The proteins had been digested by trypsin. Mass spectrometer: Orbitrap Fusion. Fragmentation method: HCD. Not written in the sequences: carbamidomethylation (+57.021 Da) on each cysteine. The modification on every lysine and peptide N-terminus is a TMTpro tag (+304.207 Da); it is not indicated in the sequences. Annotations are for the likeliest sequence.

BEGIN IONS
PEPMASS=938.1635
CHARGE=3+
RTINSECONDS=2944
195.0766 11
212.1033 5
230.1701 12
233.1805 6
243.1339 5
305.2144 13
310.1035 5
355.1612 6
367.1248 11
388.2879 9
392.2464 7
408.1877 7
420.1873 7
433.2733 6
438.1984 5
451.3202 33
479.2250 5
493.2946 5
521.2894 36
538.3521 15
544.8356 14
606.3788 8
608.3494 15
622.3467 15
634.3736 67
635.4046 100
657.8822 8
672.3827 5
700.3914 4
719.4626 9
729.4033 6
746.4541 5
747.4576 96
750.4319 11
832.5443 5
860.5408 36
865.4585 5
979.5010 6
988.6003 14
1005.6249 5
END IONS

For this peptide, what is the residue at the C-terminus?
Lysine [K].

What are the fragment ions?
451.3202 y1 +K
538.3521 y2 +S
635.4046 y3 +P
750.4319 y4 +D
865.4585 y5 +D
979.5010 y6 +N
392.2464 b1 +S
521.2894 b2 +E
634.3736 b3 +L
747.4576 b4 +L
860.5408 b5 +I
988.6003 b6 +Q
493.2946 a2
606.3788 a3
719.4626 a4
832.5443 a5
243.1339 internal EL
305.2144 tag ion

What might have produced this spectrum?
SELLIQM(ox)DGVGGALENDDPSK, probability 0.90

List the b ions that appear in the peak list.
b1, b2, b3, b4, b5 and b6.

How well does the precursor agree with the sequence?
Error +8.1 ppm vs. calculated m/z 938.1559.

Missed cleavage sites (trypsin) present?
There are none.

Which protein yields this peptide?
Katanin p60 ATPase-containing subunit A-like 1 (Katnal1, Q5XIK7), residues 328 to 348.